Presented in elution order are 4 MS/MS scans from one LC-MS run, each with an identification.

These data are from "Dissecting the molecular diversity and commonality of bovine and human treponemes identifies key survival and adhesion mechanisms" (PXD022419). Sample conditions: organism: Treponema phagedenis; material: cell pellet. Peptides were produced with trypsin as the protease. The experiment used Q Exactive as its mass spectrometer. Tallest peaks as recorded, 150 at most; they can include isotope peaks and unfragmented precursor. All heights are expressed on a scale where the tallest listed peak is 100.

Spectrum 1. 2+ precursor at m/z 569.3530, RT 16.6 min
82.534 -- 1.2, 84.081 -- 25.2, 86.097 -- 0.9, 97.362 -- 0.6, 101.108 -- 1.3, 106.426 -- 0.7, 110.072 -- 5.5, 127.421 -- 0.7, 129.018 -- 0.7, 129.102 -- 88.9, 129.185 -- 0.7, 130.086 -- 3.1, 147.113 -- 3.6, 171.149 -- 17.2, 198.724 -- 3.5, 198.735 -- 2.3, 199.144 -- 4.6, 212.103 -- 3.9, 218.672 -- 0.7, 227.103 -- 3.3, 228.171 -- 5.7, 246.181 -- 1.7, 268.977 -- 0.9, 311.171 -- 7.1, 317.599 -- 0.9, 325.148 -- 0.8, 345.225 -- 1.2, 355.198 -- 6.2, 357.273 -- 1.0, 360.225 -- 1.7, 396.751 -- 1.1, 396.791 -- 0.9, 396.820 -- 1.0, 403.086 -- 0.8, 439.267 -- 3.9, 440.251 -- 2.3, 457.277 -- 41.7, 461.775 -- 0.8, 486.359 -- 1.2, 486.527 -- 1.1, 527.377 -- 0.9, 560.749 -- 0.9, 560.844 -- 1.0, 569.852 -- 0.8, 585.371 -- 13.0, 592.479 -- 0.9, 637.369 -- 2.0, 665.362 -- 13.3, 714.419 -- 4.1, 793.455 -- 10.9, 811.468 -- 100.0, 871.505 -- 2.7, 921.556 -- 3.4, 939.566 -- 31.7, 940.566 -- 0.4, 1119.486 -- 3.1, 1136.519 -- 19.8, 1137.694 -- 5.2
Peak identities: 84.081 K-NH3 immonium; 101.108 K immonium; 129.102 y1-H2O; 130.086 y1-NH3; 147.113 y1; 171.149 a2; 199.144 b2; 212.103 PN internal; 227.103 PE internal; 228.171 y2-H2O; 246.181 y2; 311.171 PNV internal; 355.198 KPE internal; 360.225 y3; 439.267 y4-H2O; 440.251 y4-NH3; 457.277 y4; 461.775 y8-NH3^2; 560.844 prec-NH3^2; 585.371 y5; 665.362 PEKPNV internal; 714.419 y6; 793.455 y7-H2O; 811.468 y7; 921.556 y8-H2O; 939.566 y8; 940.566 y8 M+1; 1137.694 prec
Putative peptide: VVKPEKPNVK
Reliability: confident
Calculated mass: 1136.6917 Da
Bonds covered: 8 of 9
Order not fixed by the main ion series: none

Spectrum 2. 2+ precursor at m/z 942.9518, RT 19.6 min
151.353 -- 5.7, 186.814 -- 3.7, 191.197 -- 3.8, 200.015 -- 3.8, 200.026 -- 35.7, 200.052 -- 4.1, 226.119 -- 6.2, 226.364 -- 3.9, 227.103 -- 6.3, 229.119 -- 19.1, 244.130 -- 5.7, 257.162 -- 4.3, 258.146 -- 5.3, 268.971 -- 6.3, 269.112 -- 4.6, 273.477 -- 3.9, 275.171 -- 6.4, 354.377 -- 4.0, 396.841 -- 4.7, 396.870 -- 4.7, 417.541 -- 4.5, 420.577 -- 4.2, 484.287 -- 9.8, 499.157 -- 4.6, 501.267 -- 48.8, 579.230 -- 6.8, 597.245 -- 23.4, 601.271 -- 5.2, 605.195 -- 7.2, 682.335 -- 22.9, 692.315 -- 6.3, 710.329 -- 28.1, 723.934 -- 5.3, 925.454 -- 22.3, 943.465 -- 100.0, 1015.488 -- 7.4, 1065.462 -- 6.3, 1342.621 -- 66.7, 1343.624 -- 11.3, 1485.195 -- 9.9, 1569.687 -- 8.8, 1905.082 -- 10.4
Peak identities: 229.119 b2; 257.162 y2-H2O; 258.146 y2-NH3; 275.171 y2; 501.267 y4; 1015.488 y9; 1342.621 y12; 1343.624 y12 M+1
Putative peptide: IDADKPTENSNAQPEQK
Reliability: probable
Calculated mass: 1883.8861 Da
Bonds covered: 5 of 16
Order not fixed by the main ion series: I1-D2, A3-K5, P6-E8, N9-Q13, P14-E15, Q16-K17

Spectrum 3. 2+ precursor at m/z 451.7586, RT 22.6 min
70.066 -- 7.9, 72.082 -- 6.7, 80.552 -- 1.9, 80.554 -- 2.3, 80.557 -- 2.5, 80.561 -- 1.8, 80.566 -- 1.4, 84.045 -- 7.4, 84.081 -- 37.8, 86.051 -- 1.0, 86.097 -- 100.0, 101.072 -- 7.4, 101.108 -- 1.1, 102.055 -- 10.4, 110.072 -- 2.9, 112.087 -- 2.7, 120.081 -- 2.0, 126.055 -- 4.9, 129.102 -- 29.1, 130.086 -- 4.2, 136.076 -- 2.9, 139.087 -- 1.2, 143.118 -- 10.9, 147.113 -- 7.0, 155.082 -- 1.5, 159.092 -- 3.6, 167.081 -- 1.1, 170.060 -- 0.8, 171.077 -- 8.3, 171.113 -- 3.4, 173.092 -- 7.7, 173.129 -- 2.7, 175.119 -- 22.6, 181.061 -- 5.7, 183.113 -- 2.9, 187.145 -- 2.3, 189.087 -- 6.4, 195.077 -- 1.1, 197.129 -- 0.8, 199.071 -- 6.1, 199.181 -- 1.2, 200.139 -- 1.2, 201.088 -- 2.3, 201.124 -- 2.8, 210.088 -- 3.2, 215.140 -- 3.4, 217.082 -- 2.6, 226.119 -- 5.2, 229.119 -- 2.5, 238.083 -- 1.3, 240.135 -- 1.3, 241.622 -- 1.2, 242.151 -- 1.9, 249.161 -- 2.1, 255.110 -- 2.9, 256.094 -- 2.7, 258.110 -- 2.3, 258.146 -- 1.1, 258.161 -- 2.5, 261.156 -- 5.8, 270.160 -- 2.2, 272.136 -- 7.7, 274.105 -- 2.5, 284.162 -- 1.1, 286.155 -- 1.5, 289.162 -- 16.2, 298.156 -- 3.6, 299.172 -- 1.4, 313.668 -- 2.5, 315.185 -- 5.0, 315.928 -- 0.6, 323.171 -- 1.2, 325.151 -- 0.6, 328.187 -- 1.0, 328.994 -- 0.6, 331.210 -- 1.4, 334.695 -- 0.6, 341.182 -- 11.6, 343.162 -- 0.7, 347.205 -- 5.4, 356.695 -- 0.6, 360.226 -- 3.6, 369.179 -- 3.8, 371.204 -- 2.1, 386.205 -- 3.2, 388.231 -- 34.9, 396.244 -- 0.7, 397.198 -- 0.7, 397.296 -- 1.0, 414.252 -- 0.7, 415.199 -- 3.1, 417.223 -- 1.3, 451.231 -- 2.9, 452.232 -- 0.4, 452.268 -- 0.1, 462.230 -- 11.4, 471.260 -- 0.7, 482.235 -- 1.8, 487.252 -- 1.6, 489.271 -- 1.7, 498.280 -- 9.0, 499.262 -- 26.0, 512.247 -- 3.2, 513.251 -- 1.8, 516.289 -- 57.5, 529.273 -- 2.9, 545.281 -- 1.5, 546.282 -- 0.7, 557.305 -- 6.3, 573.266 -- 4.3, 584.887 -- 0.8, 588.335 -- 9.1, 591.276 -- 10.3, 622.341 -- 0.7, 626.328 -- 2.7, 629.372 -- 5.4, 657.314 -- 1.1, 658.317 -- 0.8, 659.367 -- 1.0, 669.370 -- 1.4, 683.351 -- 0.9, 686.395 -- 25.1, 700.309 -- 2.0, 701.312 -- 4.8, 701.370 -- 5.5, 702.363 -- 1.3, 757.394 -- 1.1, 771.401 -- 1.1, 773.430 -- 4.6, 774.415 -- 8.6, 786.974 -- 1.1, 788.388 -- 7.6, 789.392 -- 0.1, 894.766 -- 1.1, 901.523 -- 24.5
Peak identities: 72.082 V immonium; 84.045 E-H2O immonium; 84.081 K-NH3 immonium; 101.108 a1; 102.055 E immonium; 129.102 y1-H2O; 130.086 y1-NH3; 147.113 y1; 159.092 W immonium; 261.156 y2; 286.155 y5-NH3^2; 298.156 b2-NH3; 315.185 b2; 360.226 y3; 396.244 b3-H2O; 414.252 b3; 471.260 y4-H2O; 489.271 y4; 588.335 y5; 757.394 y6-NH3; 774.415 y6
Putative peptide: KWVEVNK
Reliability: probable
Calculated mass: 901.5022 Da
Bonds covered: 6 of 6
Order not fixed by the main ion series: none
Further peaks fit a co-eluting peptide: ESGLQVNR (2+), giving 175.119 y1; 217.082 b2; 274.105 b3; 289.162 y2; 388.231 y3; 516.289 y4; 629.372 y5; 686.395 y6; 773.430 y7

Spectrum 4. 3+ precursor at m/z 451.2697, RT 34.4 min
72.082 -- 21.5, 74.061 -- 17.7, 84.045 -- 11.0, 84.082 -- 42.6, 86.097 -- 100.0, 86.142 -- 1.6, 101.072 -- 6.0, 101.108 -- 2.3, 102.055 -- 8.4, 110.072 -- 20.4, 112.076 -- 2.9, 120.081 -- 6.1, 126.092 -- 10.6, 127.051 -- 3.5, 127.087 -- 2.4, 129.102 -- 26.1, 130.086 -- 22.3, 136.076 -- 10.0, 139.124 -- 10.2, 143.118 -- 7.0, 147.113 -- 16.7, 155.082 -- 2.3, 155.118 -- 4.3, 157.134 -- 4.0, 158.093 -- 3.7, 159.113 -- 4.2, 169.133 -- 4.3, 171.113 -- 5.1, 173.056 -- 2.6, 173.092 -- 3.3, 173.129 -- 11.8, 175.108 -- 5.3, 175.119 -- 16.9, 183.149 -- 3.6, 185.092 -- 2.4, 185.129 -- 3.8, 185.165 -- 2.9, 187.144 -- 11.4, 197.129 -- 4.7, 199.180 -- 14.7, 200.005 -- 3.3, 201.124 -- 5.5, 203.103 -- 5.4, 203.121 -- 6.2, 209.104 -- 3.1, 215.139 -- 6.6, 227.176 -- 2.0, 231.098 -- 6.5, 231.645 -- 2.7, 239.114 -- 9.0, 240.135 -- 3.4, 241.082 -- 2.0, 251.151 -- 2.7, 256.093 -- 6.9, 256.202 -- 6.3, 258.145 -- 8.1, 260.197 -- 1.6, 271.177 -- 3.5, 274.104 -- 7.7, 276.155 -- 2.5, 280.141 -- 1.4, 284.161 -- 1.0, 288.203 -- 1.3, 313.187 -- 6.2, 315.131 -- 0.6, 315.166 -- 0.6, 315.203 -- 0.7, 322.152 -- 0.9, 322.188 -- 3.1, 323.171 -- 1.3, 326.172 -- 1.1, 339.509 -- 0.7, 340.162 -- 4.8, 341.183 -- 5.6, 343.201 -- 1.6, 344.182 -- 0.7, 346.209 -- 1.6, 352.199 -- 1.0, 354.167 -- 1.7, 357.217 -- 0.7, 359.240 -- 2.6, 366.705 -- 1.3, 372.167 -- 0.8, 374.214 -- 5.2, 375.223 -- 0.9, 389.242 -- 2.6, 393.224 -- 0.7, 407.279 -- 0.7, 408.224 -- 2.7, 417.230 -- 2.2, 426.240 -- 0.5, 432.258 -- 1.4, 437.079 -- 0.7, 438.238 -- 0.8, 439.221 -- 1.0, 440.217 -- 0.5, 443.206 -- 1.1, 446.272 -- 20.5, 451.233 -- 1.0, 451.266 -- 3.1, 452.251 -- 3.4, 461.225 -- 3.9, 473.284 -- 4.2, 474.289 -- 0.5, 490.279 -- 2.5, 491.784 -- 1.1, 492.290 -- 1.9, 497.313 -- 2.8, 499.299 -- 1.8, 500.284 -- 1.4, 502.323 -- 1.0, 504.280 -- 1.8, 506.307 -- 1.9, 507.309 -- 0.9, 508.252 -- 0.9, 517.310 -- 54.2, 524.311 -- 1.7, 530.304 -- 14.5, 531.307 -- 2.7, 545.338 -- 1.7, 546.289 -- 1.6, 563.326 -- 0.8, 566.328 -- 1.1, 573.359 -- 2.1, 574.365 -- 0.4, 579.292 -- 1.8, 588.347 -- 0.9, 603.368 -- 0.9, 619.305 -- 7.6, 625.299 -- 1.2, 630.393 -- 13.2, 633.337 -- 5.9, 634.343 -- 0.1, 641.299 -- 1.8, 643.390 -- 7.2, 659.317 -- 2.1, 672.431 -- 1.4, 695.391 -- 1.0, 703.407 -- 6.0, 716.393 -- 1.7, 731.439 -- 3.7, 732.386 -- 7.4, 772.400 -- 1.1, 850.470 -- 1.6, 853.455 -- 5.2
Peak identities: 72.082 V immonium; 74.061 y1^2; 84.045 E-H2O immonium; 84.082 K-NH3 immonium; 86.097 L/I immonium; 101.108 a1; 102.055 E immonium; 110.072 H immonium; 129.102 y1-H2O; 130.086 y1-NH3; 147.113 y1; 258.145 y2-H2O; 276.155 y2; 280.141 AAH internal; 322.188 AHL internal; 326.172 LET-H2O internal; 344.182 LET internal; 366.705 y6^2; 375.223 b7^2; 389.242 y3; 393.224 AAHL internal; 417.230 b8-NH3^2; 451.233 AHLE internal; 451.266 prec^3; 473.284 b9-H2O^2; 490.279 b5-NH3; 491.784 y8^2; 502.323 y4; 530.304 b10-NH3^2; 603.368 y5; 850.470 b8
Putative peptide: KVAAHLETILEK
Reliability: probable
Calculated mass: 1350.7871 Da
Bonds covered: 7 of 11
Order not fixed by the main ion series: K1-A4, H5-L6
Further peaks fit a co-eluting peptide: GDTLASAIR (2+), giving 173.056 b2; 175.119 y1; 274.104 b3; 288.203 y2; 359.240 y3; 446.272 y4; 517.310 y5; 630.393 y6; 731.439 y7